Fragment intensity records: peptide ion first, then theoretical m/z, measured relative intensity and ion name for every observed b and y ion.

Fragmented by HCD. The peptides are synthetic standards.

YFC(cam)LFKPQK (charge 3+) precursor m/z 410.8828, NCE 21
```
147.113	0.04 (y1)
311.139	0.06 (b2)
324.197	0.02 (y5 2+)
372.224	0.13 (y3)
380.739	0.04 (y6 2+)
460.755	0.65 (y7 2+)
471.170	0.05 (b3)
500.319	0.03 (y4)
534.289	1.00 (y8 2+)
584.254	0.02 (b4)
647.388	0.11 (y5)
760.472	0.10 (y6)
```

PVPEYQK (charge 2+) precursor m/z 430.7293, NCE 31
```
147.113	0.06 (y1)
197.128	0.29 (b2)
275.171	0.11 (y2)
332.669	0.22 (y5 2+)
438.235	0.32 (y3)
567.277	0.11 (y4)
664.330	1.00 (y5)
763.398	0.05 (y6)
```

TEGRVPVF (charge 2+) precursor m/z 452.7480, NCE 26
```
166.086	0.76 (y1)
231.098	0.35 (b2)
265.155	0.02 (y2)
272.148	0.07 (b5 2+)
320.674	0.68 (b6 2+)
362.207	0.12 (y3)
370.208	0.33 (b7 2+)
402.224	0.02 (y7 2+)
444.220	0.07 (b4)
461.276	0.02 (y4)
543.289	0.39 (b5)
617.377	0.01 (y5)
640.341	0.01 (b6)
674.398	1.00 (y6)
739.410	0.99 (b7)
803.441	0.14 (y7)
```

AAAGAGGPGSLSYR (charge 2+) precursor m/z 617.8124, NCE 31
```
136.074	0.11 (immonium Y)
143.081	0.28 (b2)
175.119	0.13 (y1)
214.119	0.09 (b3)
271.140	0.36 (b4)
338.182	0.05 (y2)
342.177	0.11 (b5)
390.206	0.28 (y7 2+)
399.199	0.05 (b6)
418.717	0.07 (y8 2+)
425.214	0.14 (y3)
447.227	0.06 (y9 2+)
456.220	0.03 (b7)
482.746	0.05 (y10 2+)
511.257	0.06 (y11 2+)
538.298	0.11 (y4)
546.775	0.07 (y12 2+)
610.294	0.01 (b9)
625.330	0.09 (y5)
682.352	0.10 (y6)
697.326	0.01 (b10)
779.405	0.62 (y7)
836.426	0.38 (y8)
893.448	1.00 (y9)
964.485	0.19 (y10)
1021.506	0.32 (y11)
1092.543	0.12 (y12)
```

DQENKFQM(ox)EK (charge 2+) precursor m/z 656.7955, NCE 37
```
147.113	0.36 (y1)
244.093	1.00 (b2)
276.155	0.14 (y2)
373.135	0.19 (b3)
413.710	0.04 (y6 2+)
423.191	0.36 (y3)
470.731	0.05 (y7 2+)
487.178	0.06 (b4)
551.249	0.17 (y4)
599.282	0.10 (y9 2+)
615.273	0.05 (b5)
698.318	0.41 (y5)
826.413	0.15 (y6)
890.400	0.08 (b7)
940.456	0.17 (y7)
1069.498	0.13 (y8)
```

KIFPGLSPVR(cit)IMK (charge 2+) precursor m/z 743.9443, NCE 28
```
147.113	0.06 (y1)
242.186	0.07 (b2)
278.153	0.17 (y2)
372.226	0.15 (b7 2+)
389.255	0.52 (b3)
391.237	0.12 (y3)
548.829	0.04 (b10 2+)
549.821	0.27 (y10 2+)
623.355	0.83 (y11 2+)
656.413	0.06 (b6)
743.445	0.26 (b7)
744.444	0.86 (y6)
831.476	0.15 (y7)
1001.581	0.16 (y9)
1098.634	1.00 (y10)
1209.735	0.05 (b11)
1245.702	0.29 (y11)
1358.786	0.04 (y12)
```

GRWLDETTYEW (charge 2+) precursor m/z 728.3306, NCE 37
```
205.097	0.76 (y1)
214.130	0.15 (b2)
334.140	0.05 (y2)
400.209	0.09 (b3)
513.293	0.14 (b4)
628.320	1.00 (b5)
757.363	0.41 (b6)
858.410	0.16 (b7)
959.458	0.53 (b8)
1122.521	0.32 (b9)
1251.564	0.43 (b10)
```

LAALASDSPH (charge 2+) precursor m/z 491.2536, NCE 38
```
156.077	0.39 (y1)
185.128	1.00 (b2)
253.130	0.92 (y2)
256.166	0.53 (b3)
340.162	0.13 (y3)
369.250	0.01 (b4)
455.188	0.07 (y4)
542.221	0.21 (y5)
613.258	0.32 (y6)
726.342	0.08 (y7)
797.379	0.09 (y8)
868.416	0.04 (y9)
```

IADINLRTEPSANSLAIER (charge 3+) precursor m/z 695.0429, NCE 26
```
175.119	0.03 (y1)
185.128	0.31 (b2)
300.155	0.24 (b3)
304.162	0.02 (y2)
413.239	0.04 (b4)
417.246	0.06 (y3)
488.283	0.20 (y4)
513.783	0.09 (b9 2+)
527.282	0.02 (b5)
529.285	0.33 (y10 2+)
562.309	0.02 (b10 2+)
601.367	0.11 (y5)
605.825	0.02 (b11 2+)
640.366	0.02 (b6)
641.344	0.04 (b12 2+)
688.399	0.12 (y6)
698.365	0.04 (b13 2+)
722.381	0.07 (y13 2+)
741.881	0.06 (b14 2+)
778.923	0.08 (y14 2+)
796.468	0.03 (b7)
798.423	0.02 (b15 2+)
802.442	0.18 (y7)
835.945	0.44 (y15 2+)
873.479	0.07 (y8)
892.487	0.19 (y16 2+)
897.515	0.02 (b8)
950.000	1.00 (y17 2+)
960.511	0.06 (y9)
985.519	0.55 (y18 2+)
1026.558	0.23 (b9)
1057.564	0.16 (y10)
1210.643	0.02 (b11)
1281.680	0.02 (b12)
```

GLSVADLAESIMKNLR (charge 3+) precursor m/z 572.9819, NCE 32
```
171.113	0.18 (b2)
175.119	0.12 (y1)
258.145	0.11 (b3)
288.203	0.04 (y2)
402.246	0.06 (y3)
431.252	0.05 (y7 2+)
495.774	0.04 (y8 2+)
530.341	0.09 (y4)
531.292	0.17 (y9 2+)
587.834	0.21 (y10 2+)
645.348	0.41 (y11 2+)
661.381	0.16 (y5)
680.866	1.00 (y12 2+)
730.401	0.45 (y13 2+)
773.917	0.90 (y14 2+)
830.459	0.06 (y15 2+)
861.497	0.19 (y7)
990.540	0.16 (y8)
1061.577	0.15 (y9)
1174.661	0.03 (y10)
```

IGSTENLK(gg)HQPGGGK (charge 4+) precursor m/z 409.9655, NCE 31
```
147.113	0.12 (y1)
171.113	0.14 (b2)
204.134	0.07 (y2)
208.119	0.12 (y5 2+)
258.145	0.04 (b3)
261.156	0.10 (y3)
318.177	0.21 (y4)
340.677	0.08 (y7 2+)
415.230	1.00 (y5)
460.572	0.05 (y12 3+)
461.746	0.24 (y8 2+)
489.583	0.07 (y13 3+)
518.288	0.22 (y9 2+)
543.289	0.11 (y6)
575.310	0.33 (y10 2+)
639.831	0.28 (y11 2+)
680.347	0.29 (y7)
690.355	0.39 (y12 2+)
922.485	0.04 (y8)
```